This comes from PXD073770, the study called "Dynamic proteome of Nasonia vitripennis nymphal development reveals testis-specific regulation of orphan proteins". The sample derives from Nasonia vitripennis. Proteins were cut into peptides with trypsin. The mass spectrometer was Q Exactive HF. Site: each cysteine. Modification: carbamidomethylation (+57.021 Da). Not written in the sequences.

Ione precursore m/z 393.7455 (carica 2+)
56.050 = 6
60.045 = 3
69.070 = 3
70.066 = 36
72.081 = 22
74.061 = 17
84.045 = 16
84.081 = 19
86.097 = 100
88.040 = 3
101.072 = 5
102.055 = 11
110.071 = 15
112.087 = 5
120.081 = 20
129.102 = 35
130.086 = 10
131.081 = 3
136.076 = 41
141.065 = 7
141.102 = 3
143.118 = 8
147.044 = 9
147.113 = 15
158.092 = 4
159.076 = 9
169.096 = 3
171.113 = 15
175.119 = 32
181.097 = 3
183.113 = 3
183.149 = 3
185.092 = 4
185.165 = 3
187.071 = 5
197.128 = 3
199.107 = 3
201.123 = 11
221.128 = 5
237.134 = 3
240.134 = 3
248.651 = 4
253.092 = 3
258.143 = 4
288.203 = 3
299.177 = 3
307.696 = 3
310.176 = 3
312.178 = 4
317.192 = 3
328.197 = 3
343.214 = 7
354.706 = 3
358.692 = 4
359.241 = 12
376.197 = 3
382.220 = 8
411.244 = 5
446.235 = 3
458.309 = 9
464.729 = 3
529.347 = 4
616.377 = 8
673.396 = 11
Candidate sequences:
#1 IGSAVALR 99%
PTMs: none
Calculated monoisotopic mass: 785.4759 Da
Matched intensity: 39%
Cleavages seen: 7 of 7
Order not fixed by the main ion series: none
Ions assigned: 60.045 imm. S, 72.081 imm. V, 86.097 imm. L/I, 112.087 imm. R-17, 143.118 a2, 158.092 y1-17, 171.113 b2, 175.119 y1, 240.134 b3-18, 258.143 b3, 288.203 y2, 328.197 y7-18^2, 359.241 y3, 458.309 y4, 529.347 y5, 616.377 y6, 673.396 y7